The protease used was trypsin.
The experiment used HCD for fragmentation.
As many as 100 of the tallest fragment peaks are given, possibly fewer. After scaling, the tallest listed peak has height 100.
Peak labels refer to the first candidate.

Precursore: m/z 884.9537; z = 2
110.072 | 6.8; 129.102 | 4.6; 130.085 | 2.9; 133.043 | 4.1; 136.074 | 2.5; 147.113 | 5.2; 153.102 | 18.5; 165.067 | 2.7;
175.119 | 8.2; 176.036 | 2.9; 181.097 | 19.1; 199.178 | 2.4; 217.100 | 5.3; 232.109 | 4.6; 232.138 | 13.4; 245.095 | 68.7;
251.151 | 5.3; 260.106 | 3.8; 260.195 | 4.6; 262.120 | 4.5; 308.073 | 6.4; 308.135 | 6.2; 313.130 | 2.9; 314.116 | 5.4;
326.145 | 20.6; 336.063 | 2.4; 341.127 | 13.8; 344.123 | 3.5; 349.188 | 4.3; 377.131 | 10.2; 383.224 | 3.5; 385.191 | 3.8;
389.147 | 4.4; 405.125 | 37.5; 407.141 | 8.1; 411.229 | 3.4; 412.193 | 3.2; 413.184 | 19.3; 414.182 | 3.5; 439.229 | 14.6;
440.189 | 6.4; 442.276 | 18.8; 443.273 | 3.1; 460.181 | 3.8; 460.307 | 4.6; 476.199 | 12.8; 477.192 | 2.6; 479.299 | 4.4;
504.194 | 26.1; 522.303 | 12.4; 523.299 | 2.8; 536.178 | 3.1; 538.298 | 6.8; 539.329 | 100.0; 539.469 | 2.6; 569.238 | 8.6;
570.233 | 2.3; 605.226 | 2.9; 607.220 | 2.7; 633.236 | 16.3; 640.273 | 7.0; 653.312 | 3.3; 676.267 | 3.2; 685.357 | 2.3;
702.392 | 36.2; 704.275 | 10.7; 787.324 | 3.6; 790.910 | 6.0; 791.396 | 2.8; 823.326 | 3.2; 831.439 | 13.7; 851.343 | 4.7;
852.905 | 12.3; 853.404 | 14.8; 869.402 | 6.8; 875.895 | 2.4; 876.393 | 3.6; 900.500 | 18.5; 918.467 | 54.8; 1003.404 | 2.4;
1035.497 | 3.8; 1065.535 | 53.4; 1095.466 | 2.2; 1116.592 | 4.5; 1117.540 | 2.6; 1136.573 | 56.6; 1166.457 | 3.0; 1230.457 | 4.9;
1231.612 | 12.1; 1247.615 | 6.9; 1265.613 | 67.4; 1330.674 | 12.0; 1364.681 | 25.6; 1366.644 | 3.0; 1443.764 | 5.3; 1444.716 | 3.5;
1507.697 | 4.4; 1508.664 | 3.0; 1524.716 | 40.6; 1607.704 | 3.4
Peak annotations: 147.113 is y1, 260.195 is y2, 460.307 is y4, 900.500 is y8, 1116.592 is y10, 1231.612 is y11, 1330.674 is y12, 1443.764 is y13, 790.910 is y14²⁺, 326.145 is b3, 439.229 is b4, 538.298 is b5, 869.402 is b8, 129.102 is y1-H2O, 130.085 is y1-NH3, 308.135 is b3-H2O, 110.072 is imm. H
Putative peptide: TSHLVDTDPEVDSIIK (0.90)
Mods: none | Chemical formula: C76H125N19O29 | Precursor mass error: +2.1 ppm | Intensity explained: 12% | Bonds covered: 9 of 15 | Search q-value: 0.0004 | Precursor neutral mass: 1767.893 Da | Residues whose order the peaks leave open: T1-S2, T7-D8, P9-D12, S13-I14